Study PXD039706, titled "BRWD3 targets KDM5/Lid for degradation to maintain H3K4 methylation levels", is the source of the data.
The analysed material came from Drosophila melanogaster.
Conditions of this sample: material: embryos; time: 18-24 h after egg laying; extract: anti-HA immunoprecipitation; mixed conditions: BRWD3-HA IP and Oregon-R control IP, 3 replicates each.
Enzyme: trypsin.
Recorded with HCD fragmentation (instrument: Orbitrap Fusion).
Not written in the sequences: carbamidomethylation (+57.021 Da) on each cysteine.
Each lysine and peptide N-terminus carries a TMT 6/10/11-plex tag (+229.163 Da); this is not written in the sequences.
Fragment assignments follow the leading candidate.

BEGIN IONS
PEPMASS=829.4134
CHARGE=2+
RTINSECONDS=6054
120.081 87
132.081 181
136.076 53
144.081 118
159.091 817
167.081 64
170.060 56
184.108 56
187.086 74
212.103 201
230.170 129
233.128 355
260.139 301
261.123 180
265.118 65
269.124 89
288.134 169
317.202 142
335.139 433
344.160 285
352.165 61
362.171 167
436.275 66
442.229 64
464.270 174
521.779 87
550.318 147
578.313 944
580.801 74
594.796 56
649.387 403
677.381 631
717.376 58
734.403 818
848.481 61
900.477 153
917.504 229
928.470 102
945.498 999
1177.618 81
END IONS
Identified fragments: 352.165 [y2+]; 317.202 [b1+]; 464.270 [b2+]; 578.313 [b3+]; 677.381 [b4+]; 734.403 [b5+]; 945.498 [b7+]; 717.376 [b5-NH3+]; 928.470 [b7-NH3+]; 436.275 [a2+]; 550.318 [a3+]; 649.387 [a4+]; 917.504 [a7+]; 184.108 [int. PN-CO]; 212.103 [int. PN]; 233.128 [int. PY-CO]; 260.139 [int. TW-CO]; 261.123 [int. PY]; 265.118 [int. YT]; 269.124 [int. GPN]; 288.134 [int. TW]; 344.160 [int. PYT-H2O]; 362.171 [int. PYT]; 120.081 [immonium F]; 136.076 [immonium Y]; 159.091 [immonium W]; 230.170 [cleaved tag]
First choice: SFNVGPNPYTWF
Confidence in the match: very high, 99%
Other contenders: n/a
Modifications: only the fixed ones; Molecular formula: C78[13C]4H109N16[15N]O20; Intensity explained: 84%; Cleavages seen: 7 of 11; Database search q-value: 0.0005; Peptide ends: one end was not made by the enzyme